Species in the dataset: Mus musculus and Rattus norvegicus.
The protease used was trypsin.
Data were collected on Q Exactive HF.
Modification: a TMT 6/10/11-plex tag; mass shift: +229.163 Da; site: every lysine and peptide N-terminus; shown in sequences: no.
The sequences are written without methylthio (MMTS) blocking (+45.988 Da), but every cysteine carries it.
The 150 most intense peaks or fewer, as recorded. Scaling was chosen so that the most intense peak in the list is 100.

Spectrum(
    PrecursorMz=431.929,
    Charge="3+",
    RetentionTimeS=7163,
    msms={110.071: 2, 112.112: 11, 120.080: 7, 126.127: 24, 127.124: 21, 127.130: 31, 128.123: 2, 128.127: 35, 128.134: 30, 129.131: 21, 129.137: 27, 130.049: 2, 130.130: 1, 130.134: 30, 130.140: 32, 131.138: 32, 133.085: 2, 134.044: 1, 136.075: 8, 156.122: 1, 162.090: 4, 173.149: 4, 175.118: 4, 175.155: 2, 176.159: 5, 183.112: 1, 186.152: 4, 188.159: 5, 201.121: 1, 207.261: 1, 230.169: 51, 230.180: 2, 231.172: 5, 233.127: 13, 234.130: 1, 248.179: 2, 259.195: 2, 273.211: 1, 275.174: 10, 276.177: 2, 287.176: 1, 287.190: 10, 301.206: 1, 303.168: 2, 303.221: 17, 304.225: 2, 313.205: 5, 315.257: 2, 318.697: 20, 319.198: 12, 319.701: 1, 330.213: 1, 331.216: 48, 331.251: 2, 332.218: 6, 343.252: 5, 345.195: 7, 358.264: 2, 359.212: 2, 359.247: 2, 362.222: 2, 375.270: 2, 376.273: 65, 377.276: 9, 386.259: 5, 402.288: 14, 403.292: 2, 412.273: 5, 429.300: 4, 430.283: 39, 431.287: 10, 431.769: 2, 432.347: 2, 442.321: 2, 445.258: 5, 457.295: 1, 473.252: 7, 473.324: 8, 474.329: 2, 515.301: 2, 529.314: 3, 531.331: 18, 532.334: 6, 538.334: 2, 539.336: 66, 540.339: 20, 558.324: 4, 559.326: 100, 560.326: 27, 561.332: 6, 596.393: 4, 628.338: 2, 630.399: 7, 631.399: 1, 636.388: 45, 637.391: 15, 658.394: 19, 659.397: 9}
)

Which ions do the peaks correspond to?
b3 (559.33) | y2 (539.34) | y1 (376.27) | tag ion (230.17) | b1 (331.22) | y3 (636.39) | b2 (430.28) | reporter (128.13) | reporter (130.14) | reporter (131.14) | reporter (127.13) | reporter (128.13) | reporter (130.13) | reporter (129.14) | b3 isotope (560.33) | reporter (126.13) | reporter (129.13) | reporter (127.12) | y2 isotope (540.34) | y3++ (318.70) | b4 (658.39) | a3 (531.33) | a1 (303.22) | y3 isotope (637.39) | a2 (402.29) | y3++ isotope (319.20) | b2 isotope (431.29) | b4 isotope (659.40) | y1 isotope (377.28) | immonium Y (136.08) | a4 (630.40) | b1 isotope (332.22) | a3 isotope (532.33) | b3 2nd isotope (561.33) | tag ion isotope (231.17) | b2-H2O (412.27) | y1-H2O (358.26) | reporter (128.12) | a2 isotope (403.29) | a1 isotope (304.23) | y1-NH3 (359.25) | y3++ 2nd isotope (319.70) | reporter (130.13) | a4 isotope (631.40)

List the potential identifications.
TVEVPYK
P(correct): 98%